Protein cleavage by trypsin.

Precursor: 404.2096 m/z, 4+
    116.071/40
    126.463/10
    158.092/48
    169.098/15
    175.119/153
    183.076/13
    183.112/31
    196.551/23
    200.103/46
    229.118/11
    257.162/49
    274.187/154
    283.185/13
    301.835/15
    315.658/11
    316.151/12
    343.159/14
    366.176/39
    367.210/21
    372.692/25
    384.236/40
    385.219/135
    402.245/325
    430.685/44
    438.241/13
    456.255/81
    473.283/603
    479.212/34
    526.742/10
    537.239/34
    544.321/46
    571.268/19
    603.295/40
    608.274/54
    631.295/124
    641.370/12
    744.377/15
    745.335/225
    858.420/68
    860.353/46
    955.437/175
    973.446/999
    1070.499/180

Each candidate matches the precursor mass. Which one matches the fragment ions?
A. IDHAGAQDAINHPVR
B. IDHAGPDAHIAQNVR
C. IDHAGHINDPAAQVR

C, namely IDHAGHINDPAAQVR.

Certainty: 99%
Assigned peaks:
175.119 → y1
274.187 → y2
402.245 → y3
473.283 → y4
544.321 → y5
641.370 → y6
229.118 → b2
366.176 → b3
631.295 → b6
316.151 → b6++
744.377 → b7
372.692 → b7++
858.420 → b8
973.446 → b9
1070.499 → b10
571.268 → b11++
158.092 → y1-NH3
257.162 → y2-NH3
384.236 → y3-H2O
385.219 → y3-NH3
456.255 → y4-NH3
955.437 → b9-H2O
603.295 → a6
169.098 → internal PA
200.103 → internal AQ
343.159 → internal IND